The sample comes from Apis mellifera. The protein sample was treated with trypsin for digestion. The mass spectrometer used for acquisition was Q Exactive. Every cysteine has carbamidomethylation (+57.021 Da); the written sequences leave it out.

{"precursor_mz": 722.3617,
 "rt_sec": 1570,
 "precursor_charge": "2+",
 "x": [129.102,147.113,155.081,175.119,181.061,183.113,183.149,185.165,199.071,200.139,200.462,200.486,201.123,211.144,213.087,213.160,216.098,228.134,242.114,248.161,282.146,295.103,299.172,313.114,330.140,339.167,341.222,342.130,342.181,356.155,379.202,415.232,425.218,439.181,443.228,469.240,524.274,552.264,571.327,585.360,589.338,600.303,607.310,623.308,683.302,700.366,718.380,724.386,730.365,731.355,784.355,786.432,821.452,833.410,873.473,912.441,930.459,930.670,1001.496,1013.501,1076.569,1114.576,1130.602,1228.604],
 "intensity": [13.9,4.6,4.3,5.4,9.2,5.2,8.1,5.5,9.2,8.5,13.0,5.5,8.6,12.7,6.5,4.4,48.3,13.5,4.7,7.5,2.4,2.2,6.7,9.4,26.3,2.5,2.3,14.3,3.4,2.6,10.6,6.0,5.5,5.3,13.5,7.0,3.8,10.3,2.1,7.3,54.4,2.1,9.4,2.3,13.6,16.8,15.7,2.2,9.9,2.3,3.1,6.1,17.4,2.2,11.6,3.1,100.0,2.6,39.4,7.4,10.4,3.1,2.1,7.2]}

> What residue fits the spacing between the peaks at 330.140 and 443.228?
With a residue mass of 113.084, leucine or isoleucine (L/I) matches the gap of 113.088.

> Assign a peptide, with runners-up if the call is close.
SQNLAPDEPLMTK
Assignment confidence: high
Other contenders: none

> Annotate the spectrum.
930.459 = y8, 589.338 = y5, 216.098 = b2, 1001.496 = y9, 330.140 = b3, 700.366 = y6-H2O, 718.380 = y6, 342.130 = int. PDE, 129.102 = y1-H2O, 683.302 = int. PDEPLM, 443.228 = b4, 228.134 = int. NL, 211.144 = int. PL, 379.202 = y3, 552.264 = int. PDEPL, 313.114 = b3-NH3, 199.071 = b2-NH3, 200.139 = int. NL-CO, 183.149 = int. PL-CO, 248.161 = y2, 1228.604 = y11, 299.172 = int. NLA, 213.087 = int. PD, 415.232 = a4, 425.218 = b4-H2O, 439.181 = int. PDEP, 147.113 = y1, 342.181 = int. PLM, 1114.576 = y10, 912.441 = y8-H2O, 833.410 = y7, 571.327 = y5-H2O

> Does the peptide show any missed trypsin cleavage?
None.

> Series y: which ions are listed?
y1, y2, y3, y5, y6, y7, y8, y9, y10 and y11.